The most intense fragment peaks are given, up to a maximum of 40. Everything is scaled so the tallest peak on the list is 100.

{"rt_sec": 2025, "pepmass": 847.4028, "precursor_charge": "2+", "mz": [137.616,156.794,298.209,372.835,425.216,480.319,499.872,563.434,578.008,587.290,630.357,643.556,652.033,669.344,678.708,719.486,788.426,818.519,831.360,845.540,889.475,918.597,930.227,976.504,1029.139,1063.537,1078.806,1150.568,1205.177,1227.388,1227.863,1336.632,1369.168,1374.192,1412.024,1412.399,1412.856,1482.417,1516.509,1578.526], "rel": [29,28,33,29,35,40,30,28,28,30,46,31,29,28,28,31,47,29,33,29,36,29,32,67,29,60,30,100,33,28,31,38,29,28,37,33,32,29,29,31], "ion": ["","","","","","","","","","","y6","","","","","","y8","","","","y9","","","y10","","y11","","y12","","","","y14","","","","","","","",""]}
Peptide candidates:
* AASGADASSSTSASSPALR [90%]
PTMs: none; Elemental formula: C66H112N22O30; Calculated mass: 1692.7915 Da; Error: -0.2 ppm; Explained intensity: 28%; Bonds covered: 7 of 18; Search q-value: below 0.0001; Protein match: G domain-containing protein (CHLRE_14g616600v5, A0A2K3CXP1); Residues: 880-898; Residues whose order the peaks leave open: A1-A5, D6-A7, S12-A13, S14-R19

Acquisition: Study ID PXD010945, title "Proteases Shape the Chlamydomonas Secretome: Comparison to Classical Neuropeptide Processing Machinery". The material is from Chlamydomonas reinhardtii. Recorded for this sample: material: soluble secretome of mating gametes; extract: SDS-PAGE gel slice, tryptic digest. Proteolytic enzyme: trypsin. Spectrometer: Orbitrap Fusion.